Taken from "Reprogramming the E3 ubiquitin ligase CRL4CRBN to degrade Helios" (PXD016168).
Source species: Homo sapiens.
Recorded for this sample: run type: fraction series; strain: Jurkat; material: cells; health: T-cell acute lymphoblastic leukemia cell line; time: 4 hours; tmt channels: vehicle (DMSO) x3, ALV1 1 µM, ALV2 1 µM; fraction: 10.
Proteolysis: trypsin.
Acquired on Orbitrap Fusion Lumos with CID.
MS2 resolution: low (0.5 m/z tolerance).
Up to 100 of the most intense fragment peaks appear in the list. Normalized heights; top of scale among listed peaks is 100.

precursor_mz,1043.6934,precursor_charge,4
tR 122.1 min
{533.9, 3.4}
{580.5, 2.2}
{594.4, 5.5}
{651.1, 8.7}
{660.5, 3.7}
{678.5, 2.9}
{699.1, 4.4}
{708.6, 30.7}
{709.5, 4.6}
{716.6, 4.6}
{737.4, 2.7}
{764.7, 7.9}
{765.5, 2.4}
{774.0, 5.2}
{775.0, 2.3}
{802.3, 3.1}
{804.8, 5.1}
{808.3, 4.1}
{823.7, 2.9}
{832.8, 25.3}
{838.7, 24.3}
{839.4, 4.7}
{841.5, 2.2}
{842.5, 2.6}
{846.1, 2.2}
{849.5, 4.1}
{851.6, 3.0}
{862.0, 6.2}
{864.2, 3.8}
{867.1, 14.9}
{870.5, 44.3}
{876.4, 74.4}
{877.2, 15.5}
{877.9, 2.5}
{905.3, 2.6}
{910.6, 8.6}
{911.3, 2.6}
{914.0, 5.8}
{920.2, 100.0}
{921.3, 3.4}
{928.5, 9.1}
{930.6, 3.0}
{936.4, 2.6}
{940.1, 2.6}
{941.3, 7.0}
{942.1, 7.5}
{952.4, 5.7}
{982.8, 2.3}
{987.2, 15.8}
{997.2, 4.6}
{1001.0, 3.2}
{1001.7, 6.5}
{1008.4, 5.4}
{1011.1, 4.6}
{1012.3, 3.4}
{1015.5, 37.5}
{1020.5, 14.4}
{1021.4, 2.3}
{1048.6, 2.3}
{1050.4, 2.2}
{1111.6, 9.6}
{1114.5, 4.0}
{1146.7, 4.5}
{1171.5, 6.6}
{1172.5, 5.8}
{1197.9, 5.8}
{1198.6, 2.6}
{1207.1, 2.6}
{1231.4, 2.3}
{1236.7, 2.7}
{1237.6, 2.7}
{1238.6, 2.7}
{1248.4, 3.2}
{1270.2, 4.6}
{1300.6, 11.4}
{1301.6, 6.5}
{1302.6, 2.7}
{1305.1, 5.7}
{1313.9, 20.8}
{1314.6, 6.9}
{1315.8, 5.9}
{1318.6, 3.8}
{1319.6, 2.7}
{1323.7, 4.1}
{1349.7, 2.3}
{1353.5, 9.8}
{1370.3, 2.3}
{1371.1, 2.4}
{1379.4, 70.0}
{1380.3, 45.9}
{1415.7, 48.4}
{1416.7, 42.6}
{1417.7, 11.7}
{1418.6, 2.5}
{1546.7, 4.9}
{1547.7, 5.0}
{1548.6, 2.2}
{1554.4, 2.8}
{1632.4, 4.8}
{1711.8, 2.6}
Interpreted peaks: 708.6 (y13(2+)); 838.7 (b22(3+)); 839.4 (b6); 876.4 (b23(3+)); 910.6 (b7); 920.2 (b24(3+)); 1020.5 (b27(3+)); 1048.6 (b9-18); 1114.5 (y10); 1171.5 (y11); 1172.5 (y11+i); 1300.6 (y12-18); 1301.6 (y12-18+i); 1313.9 (b23(2+) or y24-18(2+)); 1318.6 (y12); 1319.6 (y12+i); 1379.4 (b24(2+)); 1415.7 (y13); 1416.7 (y13+i); 1546.7 (y14); 1547.7 (y14+i)
Peptide: [TMT6plex]-EQAGSHAGVC[Carbamidomethyl]EGDGC[Carbamidomethyl]HPDASC[Carbamidomethyl]TLMPFGASDC[Carbamidomethyl]VTDHLP
Confidence: 98%
Mods: a TMT 6/10/11-plex tag on the N-terminus, carbamidomethylation on C10, carbamidomethylation on C15, carbamidomethylation on C21 and carbamidomethylation on C31
Elemental formula: C167[13C]4H260N49[15N]O62S5
Monoisotopic mass: 4170.7437 Da
Precursor mass error: +0.2 ppm
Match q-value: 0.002
Protein match: Isoform 2 of SH2B adapter protein 1 (SH2B1, Q9NRF2-2)
Location: 635-671
Protein's organism: Homo sapiens
Precursor neutral mass: 4170.744 Da